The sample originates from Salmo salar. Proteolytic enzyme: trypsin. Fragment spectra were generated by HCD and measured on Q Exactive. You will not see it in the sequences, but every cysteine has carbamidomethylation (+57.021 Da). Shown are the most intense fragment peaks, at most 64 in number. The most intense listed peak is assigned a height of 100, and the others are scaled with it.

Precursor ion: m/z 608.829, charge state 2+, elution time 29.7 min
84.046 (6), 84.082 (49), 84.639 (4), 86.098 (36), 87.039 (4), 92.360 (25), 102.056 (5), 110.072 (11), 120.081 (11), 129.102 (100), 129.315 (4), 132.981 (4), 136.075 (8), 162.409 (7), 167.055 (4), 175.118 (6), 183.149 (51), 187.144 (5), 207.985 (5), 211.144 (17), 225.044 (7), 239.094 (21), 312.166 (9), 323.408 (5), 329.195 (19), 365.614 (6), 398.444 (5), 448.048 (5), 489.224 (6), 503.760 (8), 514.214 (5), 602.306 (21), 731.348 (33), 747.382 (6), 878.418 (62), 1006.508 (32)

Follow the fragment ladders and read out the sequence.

Precursor neutral mass is 1215.643 Da (m/z 608.829, charge state 2+).

y series, read from the C-terminus, beginning at water plus a proton (19.018):
y1 175.118: +156.100 = R
y3 329.195: +154.077 = tentatively G + P, order unknown
y4 489.224: +160.029 = C(+57.02)
y5 602.306: +113.082 = L/I
y6 731.348: +129.042 = E
y7 878.418: +147.070 = F
y8 1006.508: +128.090 = K
The last y ion falls 210.14 short of MH+, which corresponds to tentatively L/I + P, order unknown

What the steps support is [gap 210.14]KFELC[gap 154.077]R; they leave the rest open. Mass does not tell L from I, so L stands for either.

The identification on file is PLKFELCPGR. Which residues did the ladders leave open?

210.14 Da is PL, whose residues add up to 210.137.
154.077 Da is PG, whose residues add up to 154.074.
The peptide's calculated mass is 1215.643 Da.

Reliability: 0.99
What each peak is:
| m/z | ion |
|---|---|
| 175.118 | y1 +R |
| 329.195 | y3 +PG |
| 489.224 | y4 +C |
| 602.306 | y5 +L |
| 731.348 | y6 +E |
| 878.418 | y7 +F |
| 1006.508 | y8 +K |
| 503.760 | y8 2+ |
| 211.144 | b2 +PL |
| 312.166 | y3-NH3 |
| 183.149 | a2 |
| 84.046 | Imm-E-H2O |
| 84.082 | Imm-K-NH3 |
| 86.098 | Imm-L/I |
| 102.056 | Imm-E |
| 120.081 | Imm-F |